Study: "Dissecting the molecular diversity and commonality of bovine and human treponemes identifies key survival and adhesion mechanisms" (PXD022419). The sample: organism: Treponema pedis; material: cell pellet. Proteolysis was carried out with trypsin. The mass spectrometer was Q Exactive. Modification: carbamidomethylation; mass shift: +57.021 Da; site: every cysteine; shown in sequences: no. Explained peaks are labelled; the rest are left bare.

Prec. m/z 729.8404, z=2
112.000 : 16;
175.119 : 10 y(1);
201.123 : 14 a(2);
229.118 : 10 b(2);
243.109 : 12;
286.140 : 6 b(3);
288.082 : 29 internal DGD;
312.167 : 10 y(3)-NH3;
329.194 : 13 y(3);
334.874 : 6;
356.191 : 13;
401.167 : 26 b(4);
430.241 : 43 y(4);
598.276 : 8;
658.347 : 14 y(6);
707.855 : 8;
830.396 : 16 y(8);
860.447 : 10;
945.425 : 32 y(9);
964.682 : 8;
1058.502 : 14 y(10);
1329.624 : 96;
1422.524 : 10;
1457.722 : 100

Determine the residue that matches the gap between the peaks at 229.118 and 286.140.
That is a gap of 57.022, so it matches glycine (G) (residue mass 57.021).

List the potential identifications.
IDGDIDGDIDTPGR
Confidence: confident
Not ruled out: n/a

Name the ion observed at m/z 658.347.
m/z 658.347 represents y(6), namely the last 6 residues (IDTPGR), charge 1+.

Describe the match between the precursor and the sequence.
Taking 729.8390 as the calculated m/z, the error equals +1.9 ppm.

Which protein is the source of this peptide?
Cell shape determination protein CcmA (TPE_0794, S5ZT43, Treponema pedis), residues 32 to 45.

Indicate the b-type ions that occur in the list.
b2, b3 and b4.